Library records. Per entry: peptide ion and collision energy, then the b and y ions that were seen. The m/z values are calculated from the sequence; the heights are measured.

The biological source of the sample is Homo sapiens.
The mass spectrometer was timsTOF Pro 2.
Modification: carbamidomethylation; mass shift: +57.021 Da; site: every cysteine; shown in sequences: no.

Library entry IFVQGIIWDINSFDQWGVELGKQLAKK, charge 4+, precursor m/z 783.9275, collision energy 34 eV
261.160	999	b2
346.245	582	y3
360.228	529	b3
488.287	401	b4
545.308	619	b5
585.864	876	y11²⁺
658.392	801	b6
678.904	144	y12²⁺
715.482	118	y6
742.933	609	y13²⁺
771.476	641	b7
772.504	406	y7
800.446	513	y14²⁺
873.981	433	y15²⁺
885.588	427	y8
917.497	604	y16²⁺
957.556	251	b8
974.518	556	y17²⁺
1014.631	326	y9
1031.060	700	y18²⁺
1072.583	390	b9
1088.573	556	y19²⁺
1170.720	379	y11
1181.613	604	y20²⁺
1185.667	326	b10
1238.155	668	y21²⁺
1299.710	374	b11
1323.208	497	y23²⁺

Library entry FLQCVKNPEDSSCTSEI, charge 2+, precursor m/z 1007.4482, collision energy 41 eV
389.218	804	b3
609.255	695	y5
648.317	468	b5
696.287	414	y6
783.319	687	y7
890.455	757	b7
898.346	289	y8
1318.610	656	b11
1366.579	835	y12
1465.647	999	y13
1625.678	86	y14
1666.720	468	b14

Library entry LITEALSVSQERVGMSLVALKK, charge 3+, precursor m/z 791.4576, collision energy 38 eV
528.303	467	b5
729.927	608	y13²⁺
773.443	999	y14²⁺
866.493	432	y16²⁺
923.035	771	y17²⁺
958.554	771	y18²⁺
1023.075	619	y19²⁺
1073.599	619	y20²⁺
1130.141	461	y21²⁺

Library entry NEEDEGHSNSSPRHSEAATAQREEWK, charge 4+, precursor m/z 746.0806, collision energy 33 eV
244.093	141	b2
333.192	811	y2
373.135	751	b3
747.378	416	y5
771.868	603	y13²⁺
811.285	691	b7
946.474	664	y7
1012.360	999	b9
1086.015	731	y19²⁺
1154.544	959	y20²⁺

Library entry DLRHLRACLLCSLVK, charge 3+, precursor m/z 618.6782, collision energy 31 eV
246.181	503	y2
431.754	278	b7²⁺
511.769	477	b8²⁺
568.311	317	b9²⁺
606.328	175	y5
624.853	999	b10²⁺
704.869	317	b11²⁺
719.412	515	y6
748.385	968	b12²⁺
804.927	904	b13²⁺
813.458	38	y13²⁺
854.461	255	b14²⁺
1063.564	145	y9

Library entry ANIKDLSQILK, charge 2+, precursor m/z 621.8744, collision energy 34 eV
186.087	631	b2
260.197	508	y2
299.171	259	b3
373.281	999	y3
427.266	280	b4
501.340	403	y4
542.293	447	b5
588.372	390	y5
655.377	289	b6
701.456	561	y6
742.409	451	b7
816.483	508	y7
870.468	394	b8
944.578	346	y8
983.552	464	b9
1057.662	324	y9
1096.636	285	b10

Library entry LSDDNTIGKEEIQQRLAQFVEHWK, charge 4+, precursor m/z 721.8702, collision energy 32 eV
333.192	390	y2
423.219	210	y6²⁺
431.177	416	b4
599.294	262	y4
601.780	387	b11²⁺
698.362	154	y5
721.389	328	y11²⁺
722.352	999	b13²⁺
785.418	324	y12²⁺
841.960	305	y13²⁺
944.468	298	b9
971.003	354	y15²⁺
973.489	328	y7
1063.561	406	y17²⁺
1202.554	210	b11
1208.111	295	b21²⁺

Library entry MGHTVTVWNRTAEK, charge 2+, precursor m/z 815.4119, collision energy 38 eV
427.176	580	b4
448.240	706	y4
526.244	479	b5
627.292	437	b6
718.384	461	y6
726.360	999	b7
904.464	526	y7
1003.532	383	y8
1026.483	431	b9
1104.580	377	y9
1203.648	132	y10
1304.696	515	y11

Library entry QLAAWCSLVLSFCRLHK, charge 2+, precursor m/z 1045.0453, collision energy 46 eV
284.172	999	y2
313.187	791	b3
384.224	666	b4
930.450	603	b8
1060.572	562	y8
1159.641	739	y9
1359.757	114	y11
1519.787	791	y12

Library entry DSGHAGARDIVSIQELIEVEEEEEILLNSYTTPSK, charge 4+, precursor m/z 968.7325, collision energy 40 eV
234.145	482	y2
331.198	559	y3
432.245	419	y4
533.293	412	y5
696.356	538	y6
825.416	671	b16²⁺
897.431	524	y8
946.479	999	b18²⁺
1010.515	524	y9
1123.599	377	y10
1189.577	705	b22²⁺
1318.620	999	b24²⁺
1494.769	650	y13

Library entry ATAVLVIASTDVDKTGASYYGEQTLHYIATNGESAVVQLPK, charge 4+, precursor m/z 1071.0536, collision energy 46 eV
244.129	715	b3
244.166	411	y2
343.198	177	b4
456.282	999	b5
485.308	898	y4
555.350	600	b6
584.377	632	y5
621.838	582	y12²⁺
657.357	538	y13²⁺
668.434	885	b7
683.445	228	y6
713.899	557	y14²⁺
739.471	278	b8
754.482	468	y7
771.922	734	b16²⁺
826.503	341	b9
841.514	506	y8
932.489	740	b19²⁺
971.026	272	y18²⁺
1027.578	341	y10
1128.087	417	y21²⁺
1141.621	455	y11
1209.619	512	y22²⁺
1242.669	436	y12
1313.706	316	y13

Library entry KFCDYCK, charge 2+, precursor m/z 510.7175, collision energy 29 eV
276.171	450	b2
307.143	588	y2
470.207	999	y3
551.228	183	b4
714.292	305	b5
745.264	599	y5
892.333	533	y6

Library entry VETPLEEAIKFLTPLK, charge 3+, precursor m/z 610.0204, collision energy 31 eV
357.250	502	y3
458.297	230	y4
571.381	257	y5
644.879	106	y11²⁺
669.345	191	b6
701.421	306	y12²⁺
718.450	463	y6
749.948	999	y13²⁺
800.471	348	y14²⁺
846.545	351	y7
864.993	272	y15²⁺
869.425	182	b8
959.629	248	y8
1030.666	176	y9
1288.751	173	y11
1401.835	276	y12

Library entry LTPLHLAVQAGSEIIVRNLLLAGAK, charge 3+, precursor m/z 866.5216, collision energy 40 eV
459.293	889	y5
562.335	483	b5
675.419	711	b6
746.456	584	b7
777.472	364	y15²⁺
877.020	999	y17²⁺
926.554	804	y18²⁺
962.073	542	y19²⁺
1018.615	779	y20²⁺
1162.197	847	b22²⁺
1192.213	686	y23²⁺
1226.226	169	b24²⁺